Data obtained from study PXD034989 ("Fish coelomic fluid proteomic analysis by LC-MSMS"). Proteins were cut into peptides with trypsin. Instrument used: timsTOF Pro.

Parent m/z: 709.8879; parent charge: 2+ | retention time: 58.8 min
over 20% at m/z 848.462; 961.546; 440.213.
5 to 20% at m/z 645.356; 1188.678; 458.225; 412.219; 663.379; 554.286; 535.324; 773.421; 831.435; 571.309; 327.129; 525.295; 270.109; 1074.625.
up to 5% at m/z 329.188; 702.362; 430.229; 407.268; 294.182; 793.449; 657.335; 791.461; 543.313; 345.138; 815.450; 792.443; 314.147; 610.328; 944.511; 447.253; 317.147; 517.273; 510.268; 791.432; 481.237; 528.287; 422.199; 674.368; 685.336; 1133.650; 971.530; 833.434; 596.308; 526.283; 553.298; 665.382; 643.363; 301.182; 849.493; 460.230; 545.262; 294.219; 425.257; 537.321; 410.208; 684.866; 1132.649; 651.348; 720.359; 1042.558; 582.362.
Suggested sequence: ETGGLIGQQQLFK, near certain
Modifications: none; Molecular formula: C63H103N17O20; Theoretical neutral mass: 1417.7565 Da; Mass error: +3.3 ppm; Backbone bonds with an ion: 10 of 12; Neutral mass: 1417.761 Da; Order not fixed by the main ion series: F12-K13
Ions assigned: {"b3-H2O": 270.109, "y2": 294.182, "int. GQQ": 314.147, "a4": 317.147, "b4-H2O": 327.129, "b4": 345.138, "y3": 407.268, "a5": 430.229, "b5-H2O": 440.213, "b5": 458.225, "int. QQLF": 517.273, "y4": 535.324, "a6": 543.313, "b6-H2O": 553.298, "b6": 571.309, "b7-H2O": 610.328, "y12^2+": 645.356, "y5": 663.379, "y6": 791.432, "y7-NH3": 831.435, "y7": 848.462, "y8-NH3": 944.511, "y8": 961.546, "y9": 1074.625, "y11": 1188.678}